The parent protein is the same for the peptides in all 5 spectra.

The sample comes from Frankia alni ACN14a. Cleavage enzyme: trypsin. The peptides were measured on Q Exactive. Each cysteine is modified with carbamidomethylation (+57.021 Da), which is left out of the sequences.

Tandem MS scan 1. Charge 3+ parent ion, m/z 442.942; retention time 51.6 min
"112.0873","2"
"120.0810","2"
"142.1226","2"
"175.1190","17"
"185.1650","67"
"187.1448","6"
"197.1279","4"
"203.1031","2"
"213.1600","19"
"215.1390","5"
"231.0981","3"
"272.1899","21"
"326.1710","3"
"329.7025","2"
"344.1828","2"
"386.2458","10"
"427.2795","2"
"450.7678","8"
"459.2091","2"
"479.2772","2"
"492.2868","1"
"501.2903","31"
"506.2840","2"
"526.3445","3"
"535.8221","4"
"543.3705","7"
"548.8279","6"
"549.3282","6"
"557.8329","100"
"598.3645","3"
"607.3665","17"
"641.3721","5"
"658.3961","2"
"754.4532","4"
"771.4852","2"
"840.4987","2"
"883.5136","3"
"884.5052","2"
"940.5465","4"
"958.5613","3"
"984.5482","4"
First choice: LVLTELDVLRR
Assignment confidence: 0.99
Assignments:
ion	m/z
y9 2+	557.8329
a2	185.1650
y8 2+	501.2903
y4 2+	272.1899
b2	213.1600
y1	175.1190
y10 2+	607.3665
y6 2+	386.2458
y7 2+	450.7678
y4	543.3705
y9-H2O 2+ isotope	549.3282
int(LT-CO)	187.1448
y9-H2O 2+	548.8279
y5-NH3	641.3721
int(LT)	215.1390
y6-NH3	754.4532
y8-NH3	984.5482
int(LT-H2O)	197.1279
int(TE)	231.0981
b8	883.5136
int(LTE-H2O)	326.1710
y10-H2O 2+	598.3645
y4-NH3	526.3445
int(TE-CO)	203.1031
Imm-R-NH3	112.0873
y3-NH3	427.2795
y5	658.3961
y5 2+	329.7025
int(LTE)	344.1828
y6	771.4852
int(TELD)	459.2091
y8-H2O 2+	492.2868

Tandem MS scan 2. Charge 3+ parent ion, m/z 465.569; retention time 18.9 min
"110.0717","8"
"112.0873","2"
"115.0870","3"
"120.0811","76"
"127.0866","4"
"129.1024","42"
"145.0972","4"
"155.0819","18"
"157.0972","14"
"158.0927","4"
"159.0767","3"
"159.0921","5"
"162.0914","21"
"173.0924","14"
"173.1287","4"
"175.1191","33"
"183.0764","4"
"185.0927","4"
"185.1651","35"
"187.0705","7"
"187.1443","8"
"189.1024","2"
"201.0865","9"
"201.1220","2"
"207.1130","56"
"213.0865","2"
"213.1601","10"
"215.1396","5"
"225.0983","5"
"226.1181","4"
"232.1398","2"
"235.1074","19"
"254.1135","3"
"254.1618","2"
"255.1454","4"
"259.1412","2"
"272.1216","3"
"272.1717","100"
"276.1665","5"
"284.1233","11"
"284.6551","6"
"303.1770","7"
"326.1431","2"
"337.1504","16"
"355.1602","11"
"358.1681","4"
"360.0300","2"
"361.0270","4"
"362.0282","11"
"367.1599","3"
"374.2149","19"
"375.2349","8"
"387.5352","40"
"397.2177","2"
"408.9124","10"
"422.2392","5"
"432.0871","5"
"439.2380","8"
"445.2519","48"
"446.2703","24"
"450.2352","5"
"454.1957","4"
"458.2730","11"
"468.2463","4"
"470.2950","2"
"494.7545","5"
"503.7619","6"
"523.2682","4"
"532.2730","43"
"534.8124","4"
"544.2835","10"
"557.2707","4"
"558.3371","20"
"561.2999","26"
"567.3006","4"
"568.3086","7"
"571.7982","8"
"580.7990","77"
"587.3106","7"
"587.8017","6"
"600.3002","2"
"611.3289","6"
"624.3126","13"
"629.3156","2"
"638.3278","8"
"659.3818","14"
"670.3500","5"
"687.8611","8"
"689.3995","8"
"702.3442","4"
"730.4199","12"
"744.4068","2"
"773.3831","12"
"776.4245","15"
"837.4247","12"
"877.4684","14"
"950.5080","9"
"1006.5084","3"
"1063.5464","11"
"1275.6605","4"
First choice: FSPGETSKDAVTR
Assignment confidence: 0.99
Assignments:
ion	m/z
y11 2+	580.7990
Imm-F	120.0811
a2	207.1130
y10 2+	532.2730
y11 3+	387.5352
y1	175.1191
y5	561.2999
y4	446.2703
b2	235.1074
y7	776.4245
y8	877.4684
y12 2+	624.3126
int(PGE)	284.1233
y10	1063.5464
y11-H2O 2+	571.7982
y8 2+	439.2380
y6	689.3995
y3	375.2349
y9 2+	503.7619
y2	276.1665
y9-H2O 2+	494.7545
y10-H2O 2+	523.2682
y1-NH3	158.0927
y9	1006.5084
int(PGETSK)	600.3002
Imm-R-NH3	112.0873
y2-NH3	259.1412

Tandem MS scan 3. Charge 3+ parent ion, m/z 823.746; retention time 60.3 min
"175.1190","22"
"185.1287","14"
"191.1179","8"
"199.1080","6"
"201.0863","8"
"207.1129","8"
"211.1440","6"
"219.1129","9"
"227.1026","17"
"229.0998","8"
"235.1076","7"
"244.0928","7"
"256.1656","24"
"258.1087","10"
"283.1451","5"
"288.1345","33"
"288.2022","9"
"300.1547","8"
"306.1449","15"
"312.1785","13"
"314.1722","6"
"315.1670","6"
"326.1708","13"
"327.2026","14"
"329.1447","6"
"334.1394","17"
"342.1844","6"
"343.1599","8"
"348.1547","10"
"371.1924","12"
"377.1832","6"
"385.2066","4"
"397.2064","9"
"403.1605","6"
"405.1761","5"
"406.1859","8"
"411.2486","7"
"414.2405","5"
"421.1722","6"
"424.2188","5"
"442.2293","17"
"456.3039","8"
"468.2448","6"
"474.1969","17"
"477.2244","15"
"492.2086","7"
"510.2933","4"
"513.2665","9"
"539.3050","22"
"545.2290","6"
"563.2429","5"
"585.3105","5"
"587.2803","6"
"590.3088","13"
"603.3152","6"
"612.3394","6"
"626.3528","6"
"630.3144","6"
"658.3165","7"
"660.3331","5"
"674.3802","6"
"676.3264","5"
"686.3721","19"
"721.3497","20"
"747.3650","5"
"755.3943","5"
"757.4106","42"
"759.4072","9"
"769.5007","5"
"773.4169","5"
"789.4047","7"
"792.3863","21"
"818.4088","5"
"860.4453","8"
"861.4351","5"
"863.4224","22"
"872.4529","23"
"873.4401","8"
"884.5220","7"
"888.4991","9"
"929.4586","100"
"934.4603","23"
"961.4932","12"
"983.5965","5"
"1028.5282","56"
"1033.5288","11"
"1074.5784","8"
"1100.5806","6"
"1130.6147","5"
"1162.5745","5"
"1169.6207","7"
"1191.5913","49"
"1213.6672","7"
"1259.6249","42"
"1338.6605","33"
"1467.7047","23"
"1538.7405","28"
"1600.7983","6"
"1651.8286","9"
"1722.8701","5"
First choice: ASFADALAALAEFYVGDAFGAVHR
Assignment confidence: 0.99
Assignments:
ion	m/z
y9	929.4586
y10	1028.5282
y11	1191.5913
y7	757.4106
b3-H2O	288.1345
y12	1338.6605
y14	1538.7405
int(ALA)	256.1656
y13	1467.7047
y5	539.3050
y1	175.1190
y6	686.3721
b5-H2O	474.1969
int(FAD)	334.1394
b3	306.1449
int(ALAA)	327.2026
int(AL)	185.1287
y2	312.1785
int(ADAL)	371.1924
int(ADA)	258.1087
int(AEF)	348.1547
int(FA)	219.1129
y15	1651.8286
int(VGDA)	343.1599
int(DAL)	300.1547
int(SF-CO)	207.1129
int(FA-CO)	191.1179
int(AE)	201.0863
y3	411.2486
int(GDA)	244.0928
b5	492.2086
b7-H2O	658.3165
int(SF)	235.1076
b4	377.1832
int(LAE)	314.1722
int(SFAD)	421.1722
b7	676.3264
b6	563.2429
int(FADA)	405.1761
b8	747.3650
b9	818.4088
y16	1722.8701
int(ALAE)	385.2066

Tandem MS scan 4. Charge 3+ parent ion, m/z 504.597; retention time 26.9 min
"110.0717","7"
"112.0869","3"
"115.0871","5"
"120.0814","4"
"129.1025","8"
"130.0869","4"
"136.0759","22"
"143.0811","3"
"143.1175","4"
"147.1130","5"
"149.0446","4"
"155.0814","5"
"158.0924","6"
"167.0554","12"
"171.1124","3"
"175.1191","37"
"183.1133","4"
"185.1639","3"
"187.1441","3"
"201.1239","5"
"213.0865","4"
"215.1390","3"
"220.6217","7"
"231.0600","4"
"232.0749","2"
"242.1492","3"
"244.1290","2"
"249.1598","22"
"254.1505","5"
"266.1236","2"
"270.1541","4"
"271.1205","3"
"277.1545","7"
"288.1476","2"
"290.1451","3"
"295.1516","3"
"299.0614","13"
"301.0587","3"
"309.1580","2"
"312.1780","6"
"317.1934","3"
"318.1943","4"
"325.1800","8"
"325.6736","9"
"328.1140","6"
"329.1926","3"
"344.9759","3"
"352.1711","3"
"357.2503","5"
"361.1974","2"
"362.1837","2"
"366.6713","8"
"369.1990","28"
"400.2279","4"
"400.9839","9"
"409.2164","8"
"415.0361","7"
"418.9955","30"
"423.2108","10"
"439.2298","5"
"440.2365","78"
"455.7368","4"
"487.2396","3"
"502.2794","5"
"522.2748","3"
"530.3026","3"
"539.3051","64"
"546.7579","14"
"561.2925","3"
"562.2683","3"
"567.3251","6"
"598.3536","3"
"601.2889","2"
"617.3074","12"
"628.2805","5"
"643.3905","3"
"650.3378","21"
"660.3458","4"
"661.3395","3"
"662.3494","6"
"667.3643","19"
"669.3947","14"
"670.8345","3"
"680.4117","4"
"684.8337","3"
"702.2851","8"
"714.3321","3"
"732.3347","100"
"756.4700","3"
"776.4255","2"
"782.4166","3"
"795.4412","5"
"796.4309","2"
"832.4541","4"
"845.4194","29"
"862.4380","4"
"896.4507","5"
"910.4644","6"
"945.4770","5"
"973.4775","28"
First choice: MRTIDDLQVAGHR
Assignment confidence: 0.99
Assignments:
ion	m/z
b6	732.3347
y4	440.2365
y5	539.3051
y1	175.1191
b7	845.4194
b8	973.4775
y3	369.1990
y6-NH3	650.3378
y6	667.3643
b5	617.3074
b7 2+	423.2108
y6-NH3 2+	325.6736
b6 2+	366.6713
Imm-H	110.0717
y4 2+	220.6217
y1-NH3	158.0924
y2	312.1780
b4	502.2794
a8	945.4770
y5 2+	270.1541
int(DD)	231.0600
int(VA-CO)	143.1175
y3-NH3	352.1711
int(TI-CO)	187.1441
y2-NH3	295.1516
int(LQ)	242.1492
int(VA)	171.1124
b8 2+	487.2396
y5-NH3	522.2748
Imm-R-NH3	112.0869
b2-NH3	271.1205
int(TI)	215.1390
b5 2+	309.1580
b2	288.1476
int(AGH)	266.1236
a3	361.1974

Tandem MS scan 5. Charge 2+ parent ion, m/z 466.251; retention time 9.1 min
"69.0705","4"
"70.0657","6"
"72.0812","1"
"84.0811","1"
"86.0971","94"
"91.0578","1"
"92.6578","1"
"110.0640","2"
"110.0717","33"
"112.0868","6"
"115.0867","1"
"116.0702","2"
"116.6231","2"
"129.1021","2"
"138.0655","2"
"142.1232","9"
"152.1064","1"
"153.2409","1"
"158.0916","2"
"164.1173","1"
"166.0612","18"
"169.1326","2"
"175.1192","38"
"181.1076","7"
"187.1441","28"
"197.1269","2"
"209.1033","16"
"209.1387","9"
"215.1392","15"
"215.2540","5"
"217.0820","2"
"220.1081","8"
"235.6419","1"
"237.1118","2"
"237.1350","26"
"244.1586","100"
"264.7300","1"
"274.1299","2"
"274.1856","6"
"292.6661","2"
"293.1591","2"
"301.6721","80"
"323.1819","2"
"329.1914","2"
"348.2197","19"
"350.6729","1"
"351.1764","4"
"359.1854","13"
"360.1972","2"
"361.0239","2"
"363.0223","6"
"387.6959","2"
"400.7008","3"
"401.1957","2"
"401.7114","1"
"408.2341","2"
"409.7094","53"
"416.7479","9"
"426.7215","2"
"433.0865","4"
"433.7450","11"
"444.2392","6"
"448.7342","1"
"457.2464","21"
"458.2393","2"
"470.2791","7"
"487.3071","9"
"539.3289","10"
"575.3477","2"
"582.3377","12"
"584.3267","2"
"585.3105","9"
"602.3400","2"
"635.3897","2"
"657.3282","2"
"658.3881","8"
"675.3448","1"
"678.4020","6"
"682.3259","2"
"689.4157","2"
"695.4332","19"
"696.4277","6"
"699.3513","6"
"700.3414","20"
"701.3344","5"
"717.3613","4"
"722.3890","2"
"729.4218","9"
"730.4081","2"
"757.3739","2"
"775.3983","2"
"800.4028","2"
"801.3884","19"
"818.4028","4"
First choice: ITDDGRVR
Assignment confidence: 0.99
Assignments:
ion	m/z
y4 2+	244.1586
Imm-L/I	86.0971
y5 2+	301.6721
y7 2+	409.7094
y1	175.1192
a2	187.1441
precursor-H2O 2+	457.2464
y6-NH3	700.3414
y7-NH3	801.3884
b2	215.1392
y6 2+	359.1854
y4	487.3071
y5-NH3	585.3105
y4-NH3	470.2791
y2	274.1856
Imm-R-NH3	112.0868
y6-H2O	699.3513
y7	818.4028
y6	717.3613
y7-H2O 2+	400.7008
y7-H2O	800.4028
y5-NH3 2+	293.1591
b7	757.3739
y1-NH3	158.0916
y5-H2O	584.3267
y5	602.3400
y7-NH3 2+	401.1957
b2-H2O	197.1269
int(TD)	217.0820
y5-H2O 2+	292.6661
y6-NH3 2+	350.6729
Imm-V	72.0812
y4-NH3 2+	235.6419

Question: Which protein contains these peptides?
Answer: Phosphoglycerate kinase (pgk, Q0RH06).

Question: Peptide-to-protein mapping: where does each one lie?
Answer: MRTIDDLQVAGHR (1-13), ITDDGRVR (33-40), FSPGETSKDAVTR (125-137), ASFADALAALAEFYVGDAFGAVHR (138-161), LVLTELDVLRR (180-190).

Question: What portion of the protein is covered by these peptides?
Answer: Residues covered: 69; residues in the protein: 400; coverage: 17%.